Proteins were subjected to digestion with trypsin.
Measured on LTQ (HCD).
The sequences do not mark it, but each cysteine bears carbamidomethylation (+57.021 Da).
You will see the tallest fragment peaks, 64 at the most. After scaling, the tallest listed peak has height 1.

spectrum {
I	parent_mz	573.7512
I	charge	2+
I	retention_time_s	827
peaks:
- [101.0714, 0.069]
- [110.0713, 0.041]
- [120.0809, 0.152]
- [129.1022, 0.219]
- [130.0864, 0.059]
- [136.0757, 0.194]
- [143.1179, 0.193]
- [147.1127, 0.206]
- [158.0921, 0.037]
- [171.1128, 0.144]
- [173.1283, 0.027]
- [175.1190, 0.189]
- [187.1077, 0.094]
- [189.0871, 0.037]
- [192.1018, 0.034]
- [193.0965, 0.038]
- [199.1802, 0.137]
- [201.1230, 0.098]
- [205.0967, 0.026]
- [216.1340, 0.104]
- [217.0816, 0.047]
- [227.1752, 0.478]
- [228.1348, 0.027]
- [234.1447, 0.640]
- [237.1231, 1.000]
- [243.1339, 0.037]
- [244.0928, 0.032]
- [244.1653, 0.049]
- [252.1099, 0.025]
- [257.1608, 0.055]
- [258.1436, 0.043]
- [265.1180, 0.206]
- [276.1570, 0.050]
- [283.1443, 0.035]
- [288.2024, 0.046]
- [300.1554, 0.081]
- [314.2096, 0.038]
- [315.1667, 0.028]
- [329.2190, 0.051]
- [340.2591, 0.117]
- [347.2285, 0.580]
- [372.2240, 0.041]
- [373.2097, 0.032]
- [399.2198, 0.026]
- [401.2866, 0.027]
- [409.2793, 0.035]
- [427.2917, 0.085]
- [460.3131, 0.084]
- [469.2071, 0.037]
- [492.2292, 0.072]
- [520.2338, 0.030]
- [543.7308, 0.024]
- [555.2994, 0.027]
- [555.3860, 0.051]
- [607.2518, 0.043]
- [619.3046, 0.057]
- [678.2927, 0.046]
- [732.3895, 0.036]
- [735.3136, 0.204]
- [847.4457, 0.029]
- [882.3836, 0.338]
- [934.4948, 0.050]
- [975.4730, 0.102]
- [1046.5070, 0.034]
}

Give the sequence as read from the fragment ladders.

Taking the precursor at m/z 573.7512 with its charge of 2+, we get a neutral mass of 1145.488 Da.

Series: y; read from: C-terminus; start: water plus a proton (19.018):
y1 147.1127: +128.0949 = K
y2 276.1570: +129.0443 = E
y4 492.2292: +216.0722 = perhaps D + T, or E + S (order unknown)
y5 607.2518: +115.0226 = D
y6 678.2927: +71.0409 = A
y7 735.3136: +57.0209 = G
y8 882.3836: +147.0700 = F
Going from the last y ion to the whole peptide (MH+): 264.11 = perhaps T + Y (order unknown)

From the N-terminus, the b series, with one proton (1.007) as its origin:
b2 265.1180: +264.1107 = perhaps T + Y (order unknown)
b4 469.2071: +204.0891 = perhaps F + G (order unknown)

That gives (264.1107 Da)FGAD(216.0722 Da)EK; these steps do not settle the rest.

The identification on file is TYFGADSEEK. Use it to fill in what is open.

- TY: calculated 264.111, observed 264.1107
- SE: calculated 216.075, observed 216.0722
Whole peptide: calculated 1145.488 Da, measured 1145.488.

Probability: 99%
Fragment ions:
a2	237.1231
y8	882.3836
y1-H2O	129.1022
b2	265.1180
y1	147.1127
y7	735.3136
immonium Y	136.0757
immonium F	120.0809
y4	492.2292
y1-NH3	130.0864
y2	276.1570
y6	678.2927
y2-H2O	258.1436
y5	607.2518
b4	469.2071
internal GAD	244.0928